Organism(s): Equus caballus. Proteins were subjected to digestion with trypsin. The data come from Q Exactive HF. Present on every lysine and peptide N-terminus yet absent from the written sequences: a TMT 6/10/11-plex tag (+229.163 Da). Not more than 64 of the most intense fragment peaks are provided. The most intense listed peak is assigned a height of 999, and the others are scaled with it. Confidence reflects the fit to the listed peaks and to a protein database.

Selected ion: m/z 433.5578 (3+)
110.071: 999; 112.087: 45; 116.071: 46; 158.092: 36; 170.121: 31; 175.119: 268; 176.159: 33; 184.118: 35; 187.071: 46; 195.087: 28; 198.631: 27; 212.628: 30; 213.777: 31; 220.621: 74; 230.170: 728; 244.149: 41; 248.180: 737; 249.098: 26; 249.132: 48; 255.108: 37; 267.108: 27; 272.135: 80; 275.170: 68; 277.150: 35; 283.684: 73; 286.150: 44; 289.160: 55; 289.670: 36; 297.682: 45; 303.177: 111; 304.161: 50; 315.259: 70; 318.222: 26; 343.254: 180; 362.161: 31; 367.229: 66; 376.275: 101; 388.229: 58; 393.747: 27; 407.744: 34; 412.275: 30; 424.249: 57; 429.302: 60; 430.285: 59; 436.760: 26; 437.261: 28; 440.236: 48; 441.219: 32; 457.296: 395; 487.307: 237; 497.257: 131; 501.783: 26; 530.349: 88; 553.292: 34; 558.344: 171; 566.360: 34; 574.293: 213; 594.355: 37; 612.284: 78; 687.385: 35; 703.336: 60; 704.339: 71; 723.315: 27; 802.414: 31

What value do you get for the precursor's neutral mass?
Multiplying (m/z − 1.00728) by 3 gives a neutral mass of 1297.652 Da.

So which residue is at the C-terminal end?
It is arginine (R).

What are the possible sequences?
LSGAEDGHQR
ID confidence: near certain

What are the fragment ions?
110.07	imm H
112.09	imm R-NH3
158.09	y1-NH3
175.12	y1
195.09	GH internal
220.62	y3²⁺
230.17	tag ion
249.13	y4²⁺
286.15	y2-NH3
303.18	y2
315.26	a1
343.25	b1
362.16	y6-H2O²⁺
412.28	b2-H2O
430.29	b2
440.24	y3
487.31	b3
497.26	y4
530.35	a4
558.34	b4
612.28	y5
687.39	b5
723.32	y6-H2O
802.41	b6

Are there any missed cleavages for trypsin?
None.

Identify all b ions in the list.
b1, b2, b3, b4, b5 and b6.

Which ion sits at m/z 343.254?
The signal at m/z 343.254 corresponds to b1, namely the first residue (L), charge 1+.

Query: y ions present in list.
y1, y2, y3, y4 and y5.